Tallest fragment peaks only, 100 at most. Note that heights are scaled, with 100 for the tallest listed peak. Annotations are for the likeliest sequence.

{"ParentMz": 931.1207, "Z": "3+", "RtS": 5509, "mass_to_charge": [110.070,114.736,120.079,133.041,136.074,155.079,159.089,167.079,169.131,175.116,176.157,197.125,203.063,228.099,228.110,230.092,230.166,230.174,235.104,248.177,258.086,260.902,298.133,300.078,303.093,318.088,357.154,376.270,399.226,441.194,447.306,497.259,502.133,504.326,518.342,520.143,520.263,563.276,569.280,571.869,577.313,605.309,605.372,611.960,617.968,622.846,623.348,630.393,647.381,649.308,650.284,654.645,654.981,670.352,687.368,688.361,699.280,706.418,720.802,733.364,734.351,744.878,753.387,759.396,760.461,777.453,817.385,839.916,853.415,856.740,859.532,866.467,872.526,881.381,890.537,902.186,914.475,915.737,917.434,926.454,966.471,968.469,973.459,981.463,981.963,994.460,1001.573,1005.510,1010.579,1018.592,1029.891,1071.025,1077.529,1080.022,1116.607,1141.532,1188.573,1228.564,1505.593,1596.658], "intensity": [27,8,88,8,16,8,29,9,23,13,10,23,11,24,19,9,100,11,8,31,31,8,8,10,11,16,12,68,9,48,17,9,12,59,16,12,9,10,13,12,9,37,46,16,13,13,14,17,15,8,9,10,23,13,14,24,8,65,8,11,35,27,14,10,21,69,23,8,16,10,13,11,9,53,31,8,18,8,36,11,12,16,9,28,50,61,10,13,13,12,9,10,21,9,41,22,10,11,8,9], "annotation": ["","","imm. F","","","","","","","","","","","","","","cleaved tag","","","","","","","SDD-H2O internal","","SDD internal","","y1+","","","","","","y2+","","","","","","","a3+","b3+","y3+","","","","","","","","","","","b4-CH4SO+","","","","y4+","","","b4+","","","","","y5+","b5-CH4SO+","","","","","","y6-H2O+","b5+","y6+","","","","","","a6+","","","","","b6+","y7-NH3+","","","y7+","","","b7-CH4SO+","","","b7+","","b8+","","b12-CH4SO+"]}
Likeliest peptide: (+229.16)-EM(+15.99)VEM(+15.99)LFSDDSDLQLATTQK(+229.16)
Confidence: 0.99
Elemental formula: C113[13C]8H197N25[15N]2O43S2
Precursor error: -11.0 ppm
Explained intensity: 44%
Bonds covered: 13 of 19
Protein's organism: Mus musculus
Neutral mass: 2790.340 Da
Order not fixed by the main ion series: E1-V3, D9-L13

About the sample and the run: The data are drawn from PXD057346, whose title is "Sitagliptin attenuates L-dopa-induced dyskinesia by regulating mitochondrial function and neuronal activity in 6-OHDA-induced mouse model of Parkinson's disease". Species of origin: Mus musculus. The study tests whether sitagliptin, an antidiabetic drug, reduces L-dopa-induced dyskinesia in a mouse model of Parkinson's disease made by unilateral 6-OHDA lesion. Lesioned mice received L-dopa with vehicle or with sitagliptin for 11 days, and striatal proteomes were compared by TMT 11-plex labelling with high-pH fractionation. Sample details: run type: fraction series; material: striatum; mixed conditions: vehicle + L-dopa and sitagliptin + L-dopa; fraction: fraction 09. The proteins underwent trypsin digestion. Fragmentation: HCD; instrument: Orbitrap Exploris 240.